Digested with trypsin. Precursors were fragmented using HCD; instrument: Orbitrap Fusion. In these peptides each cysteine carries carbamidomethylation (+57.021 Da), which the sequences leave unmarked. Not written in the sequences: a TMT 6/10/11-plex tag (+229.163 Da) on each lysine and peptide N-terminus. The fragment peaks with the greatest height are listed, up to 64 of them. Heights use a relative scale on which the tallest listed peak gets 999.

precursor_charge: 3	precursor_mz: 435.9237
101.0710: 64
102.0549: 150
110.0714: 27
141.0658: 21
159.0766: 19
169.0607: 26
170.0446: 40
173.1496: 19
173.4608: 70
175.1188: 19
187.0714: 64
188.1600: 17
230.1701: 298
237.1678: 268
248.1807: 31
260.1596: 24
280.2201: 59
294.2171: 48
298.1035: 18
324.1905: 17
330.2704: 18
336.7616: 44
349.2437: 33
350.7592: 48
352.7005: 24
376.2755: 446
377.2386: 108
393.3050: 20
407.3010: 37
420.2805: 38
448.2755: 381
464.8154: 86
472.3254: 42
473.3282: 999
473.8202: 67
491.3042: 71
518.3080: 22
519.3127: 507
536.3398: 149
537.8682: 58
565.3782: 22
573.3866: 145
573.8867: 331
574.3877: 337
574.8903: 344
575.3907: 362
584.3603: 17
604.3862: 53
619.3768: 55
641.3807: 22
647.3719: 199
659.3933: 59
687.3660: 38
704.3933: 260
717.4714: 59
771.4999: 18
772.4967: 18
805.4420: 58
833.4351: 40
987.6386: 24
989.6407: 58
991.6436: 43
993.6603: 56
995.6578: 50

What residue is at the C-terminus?
That is lysine (K).

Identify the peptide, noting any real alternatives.
FAAQGEPK
Certainty: near certain, 99%

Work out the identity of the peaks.
473.3282	y2+
519.3127	b3+
376.2755	y1+
448.2755	b2+
230.1701	cleaved tag
237.1678	y2++
704.3933	b5+
647.3719	b4+
102.0549	imm(E)
377.2386	b1+
101.0710	imm(Q)
187.0714	internal GE
659.3933	y4+
805.4420	a6+
619.3768	a4+
833.4351	b6+
420.2805	a2+
687.3660	b5-NH3+
349.2437	a1+
169.0607	internal GE-H2O
641.3807	y4-H2O+
159.0766	internal GE-CO
584.3603	y3-H2O+

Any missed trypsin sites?
No.

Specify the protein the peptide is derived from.
Mitochondrial thiamine pyrophosphate carrier (SLC25A19, Q9HC21), residues 146 to 153.